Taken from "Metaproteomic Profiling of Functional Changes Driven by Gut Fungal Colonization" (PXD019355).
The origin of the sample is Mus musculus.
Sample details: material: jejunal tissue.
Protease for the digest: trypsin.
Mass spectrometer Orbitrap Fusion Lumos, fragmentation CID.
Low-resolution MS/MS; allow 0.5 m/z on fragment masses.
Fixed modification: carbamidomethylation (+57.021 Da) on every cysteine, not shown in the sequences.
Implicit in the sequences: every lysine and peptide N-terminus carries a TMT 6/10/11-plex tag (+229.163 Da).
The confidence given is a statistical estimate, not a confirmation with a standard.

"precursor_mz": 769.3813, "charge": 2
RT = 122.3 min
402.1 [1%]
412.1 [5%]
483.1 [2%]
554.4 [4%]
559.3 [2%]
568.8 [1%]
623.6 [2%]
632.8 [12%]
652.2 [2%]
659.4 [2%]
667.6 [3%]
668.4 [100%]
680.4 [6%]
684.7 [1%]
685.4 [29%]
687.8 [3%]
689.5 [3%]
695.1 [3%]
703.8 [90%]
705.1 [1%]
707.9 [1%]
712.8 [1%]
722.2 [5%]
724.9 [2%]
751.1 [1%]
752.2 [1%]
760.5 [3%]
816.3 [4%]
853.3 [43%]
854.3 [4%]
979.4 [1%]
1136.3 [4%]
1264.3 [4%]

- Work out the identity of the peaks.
  y6+ 685.4; y7+ 816.3; b4+ 722.2; b5+ 853.3; b7+ 1136.3; b8+ 1264.3; b8++ 632.8; b2-H2O+ 412.1; b5+ iso1 854.3

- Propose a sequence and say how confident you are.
  EAEYMPWQAAL
Confidence in the match: almost certain, 99%
Next best: none

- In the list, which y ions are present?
  y6 and y7.

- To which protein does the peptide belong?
  Aminopeptidase N (Anpep, P97449), residues 688 to 698.

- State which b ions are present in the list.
  b4, b5, b7 and b8.